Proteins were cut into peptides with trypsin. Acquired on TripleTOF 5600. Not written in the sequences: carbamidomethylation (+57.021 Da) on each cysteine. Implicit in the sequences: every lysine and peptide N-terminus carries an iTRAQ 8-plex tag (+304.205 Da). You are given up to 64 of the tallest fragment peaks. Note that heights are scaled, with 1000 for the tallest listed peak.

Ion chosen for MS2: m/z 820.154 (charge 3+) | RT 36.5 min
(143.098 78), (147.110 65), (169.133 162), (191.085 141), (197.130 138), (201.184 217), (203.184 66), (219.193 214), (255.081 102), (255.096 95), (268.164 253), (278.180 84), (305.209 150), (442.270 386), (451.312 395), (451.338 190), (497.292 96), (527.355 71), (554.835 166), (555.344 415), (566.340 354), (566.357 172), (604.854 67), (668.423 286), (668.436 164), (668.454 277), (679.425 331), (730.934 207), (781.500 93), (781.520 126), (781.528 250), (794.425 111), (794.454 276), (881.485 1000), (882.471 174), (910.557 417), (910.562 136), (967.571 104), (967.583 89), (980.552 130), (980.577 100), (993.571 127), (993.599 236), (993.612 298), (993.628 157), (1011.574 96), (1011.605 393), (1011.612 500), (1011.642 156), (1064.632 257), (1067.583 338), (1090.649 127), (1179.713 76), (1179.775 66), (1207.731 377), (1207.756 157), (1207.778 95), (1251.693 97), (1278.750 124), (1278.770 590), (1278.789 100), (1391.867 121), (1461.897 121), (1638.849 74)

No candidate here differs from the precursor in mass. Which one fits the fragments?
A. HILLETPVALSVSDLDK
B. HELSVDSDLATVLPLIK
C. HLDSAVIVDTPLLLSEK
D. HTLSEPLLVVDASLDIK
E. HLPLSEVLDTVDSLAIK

Chosen: A (HILLETPVALSVSDLDK).

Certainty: near certain
Peak assignments: 881.49 [y5], 1278.77 [b9], 1011.61 [b6], 451.31 [y1], 442.27 [b1], 1207.73 [b8], 566.34 [y2], 1067.58 [y7], 679.43 [y3], 794.45 [y4], 268.16 [internal-PVA], 993.60 [b6-H2O], 730.93 [b11-H2O++], 554.84 [b7++], 668.44 [b3], 169.13 [internal-PV-CO], 305.21 [tag ion], 197.13 [internal-PV], 910.56 [b5], 980.55 [y6], 1090.65 [b7-H2O], 781.52 [b4], 1391.87 [b10], 1251.69 [y9], 278.18 [b2++], 527.36 [a2]